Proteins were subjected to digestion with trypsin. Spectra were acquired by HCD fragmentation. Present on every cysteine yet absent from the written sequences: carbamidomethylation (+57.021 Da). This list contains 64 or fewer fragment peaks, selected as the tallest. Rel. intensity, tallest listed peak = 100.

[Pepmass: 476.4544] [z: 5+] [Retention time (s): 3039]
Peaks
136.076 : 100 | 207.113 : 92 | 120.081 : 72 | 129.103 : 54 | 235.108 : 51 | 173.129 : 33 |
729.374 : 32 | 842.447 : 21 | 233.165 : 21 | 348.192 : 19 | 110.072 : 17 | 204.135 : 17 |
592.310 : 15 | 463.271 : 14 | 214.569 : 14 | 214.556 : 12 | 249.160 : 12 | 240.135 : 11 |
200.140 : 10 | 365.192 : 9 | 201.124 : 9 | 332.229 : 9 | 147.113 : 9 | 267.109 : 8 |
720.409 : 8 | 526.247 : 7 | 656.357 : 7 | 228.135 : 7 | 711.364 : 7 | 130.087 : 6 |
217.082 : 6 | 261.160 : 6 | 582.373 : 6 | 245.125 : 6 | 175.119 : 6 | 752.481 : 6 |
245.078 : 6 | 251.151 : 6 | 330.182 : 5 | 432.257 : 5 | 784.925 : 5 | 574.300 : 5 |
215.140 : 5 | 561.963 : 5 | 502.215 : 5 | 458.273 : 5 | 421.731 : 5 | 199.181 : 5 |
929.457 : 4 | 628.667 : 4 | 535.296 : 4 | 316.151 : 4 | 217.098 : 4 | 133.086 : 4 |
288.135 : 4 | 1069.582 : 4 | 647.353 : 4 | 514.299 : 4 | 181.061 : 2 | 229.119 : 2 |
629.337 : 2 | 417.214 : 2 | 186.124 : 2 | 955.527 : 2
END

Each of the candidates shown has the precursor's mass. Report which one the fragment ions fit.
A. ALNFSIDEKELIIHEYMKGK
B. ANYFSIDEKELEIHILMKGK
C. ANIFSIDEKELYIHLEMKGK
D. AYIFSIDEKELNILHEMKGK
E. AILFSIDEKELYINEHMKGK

D; AYIFSIDEKELNILHEMKGK. b and y ions matched in the spectrum: 4 for A, 4 for B, 8 for C, 18 for D and 6 for E.

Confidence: firm
Peak identities: 110.07 imm(H); 120.08 imm(F); 129.10 y1-18; 130.09 y1-17; 136.08 imm(Y); 147.11 y1; 173.13 internal SI-28; 186.12 y2-18; 200.14 internal LN-28; 201.12 internal SI; 204.14 y2; 207.11 a2; 217.08 internal DE-28; 217.10 b2-18; 228.14 internal LN; 229.12 internal ID; 233.17 internal IF-28; 235.11 b2; 245.08 internal DE; 251.15 internal LH; 261.16 internal IF; 267.11 internal HE; 316.15 internal SID; 330.18 b3-18; 332.23 y3; 348.19 b3; 365.19 y6^2+; 421.73 y7^2+; 463.27 y4; 502.22 internal DEKE; 526.25 internal HEMK; 535.30 y9^2+; 561.96 y14^3+; 574.30 y5-18; 592.31 y5; 628.67 y16^3+; 647.35 y11-18^2+; 656.36 y11^2+; 711.36 y6-18; 720.41 y12^2+; 729.37 y6; 784.93 y13^2+; 842.45 y7; 1069.58 y9